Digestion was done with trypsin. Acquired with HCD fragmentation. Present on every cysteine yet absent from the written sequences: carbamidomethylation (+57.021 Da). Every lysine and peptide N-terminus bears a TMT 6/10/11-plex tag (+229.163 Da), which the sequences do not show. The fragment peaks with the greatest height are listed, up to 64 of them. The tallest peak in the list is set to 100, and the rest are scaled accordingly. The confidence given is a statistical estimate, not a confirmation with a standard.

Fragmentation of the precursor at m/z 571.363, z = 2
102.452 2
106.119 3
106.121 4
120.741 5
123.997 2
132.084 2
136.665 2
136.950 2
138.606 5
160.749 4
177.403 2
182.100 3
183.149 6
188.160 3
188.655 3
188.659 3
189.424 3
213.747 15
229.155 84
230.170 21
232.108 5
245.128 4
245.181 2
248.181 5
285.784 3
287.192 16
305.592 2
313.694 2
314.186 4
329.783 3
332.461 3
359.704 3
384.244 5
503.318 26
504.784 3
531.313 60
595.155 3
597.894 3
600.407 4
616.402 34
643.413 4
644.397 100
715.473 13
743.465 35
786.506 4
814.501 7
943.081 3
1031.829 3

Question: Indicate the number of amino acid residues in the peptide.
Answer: A total of 9 residues.

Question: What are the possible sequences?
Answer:
* GPFLVAVPL: 0.99

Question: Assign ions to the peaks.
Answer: 644.397 is b(4), 229.155 is y(2), 531.313 is b(3), 743.465 is b(5), 616.402 is a(4), 503.318 is a(3), 230.170 is cleaved tag, 287.192 is b(1), 715.473 is a(5), 814.501 is b(6), 384.244 is b(2), 245.128 is int. PF, 786.506 is a(6)

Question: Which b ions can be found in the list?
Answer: b1, b2, b3, b4, b5 and b6.

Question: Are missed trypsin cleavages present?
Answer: None.

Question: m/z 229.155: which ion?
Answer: At m/z 229.155: y(2), corresponding to the last 2 residues (PL), charge 1+.